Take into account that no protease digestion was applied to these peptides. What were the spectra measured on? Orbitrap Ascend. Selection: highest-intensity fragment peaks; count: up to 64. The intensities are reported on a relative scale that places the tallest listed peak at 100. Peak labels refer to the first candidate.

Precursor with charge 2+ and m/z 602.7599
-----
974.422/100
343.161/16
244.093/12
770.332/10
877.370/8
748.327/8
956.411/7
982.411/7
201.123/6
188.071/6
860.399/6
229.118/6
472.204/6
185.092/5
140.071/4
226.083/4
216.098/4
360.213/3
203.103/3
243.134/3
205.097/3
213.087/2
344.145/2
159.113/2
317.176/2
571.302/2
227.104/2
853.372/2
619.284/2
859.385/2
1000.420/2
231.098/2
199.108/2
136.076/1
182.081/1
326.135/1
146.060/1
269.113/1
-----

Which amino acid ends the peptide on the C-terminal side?
W (tryptophan).

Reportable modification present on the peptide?
No.

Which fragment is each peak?
199.11 int(TP)
203.10 a2
205.10 y1
213.09 b2-H2O
227.10 int(PE)
231.10 b2
619.28 y4
748.33 y5
770.33 int(PEEREE)
853.37 b7-H2O
877.37 y6
956.41 y7-H2O
974.42 y7
982.41 b8-H2O
1000.42 b8

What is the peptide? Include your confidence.
ETPEEREEW
Assignment confidence: 99%

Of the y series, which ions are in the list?
y1, y4, y5, y6 and y7.

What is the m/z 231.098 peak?
m/z: 231.098 | Ion: b2 | Description: the first 2 residues (ET), charge 1+

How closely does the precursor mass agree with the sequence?
Calculated m/z: 602.7595; error: +0.7 ppm.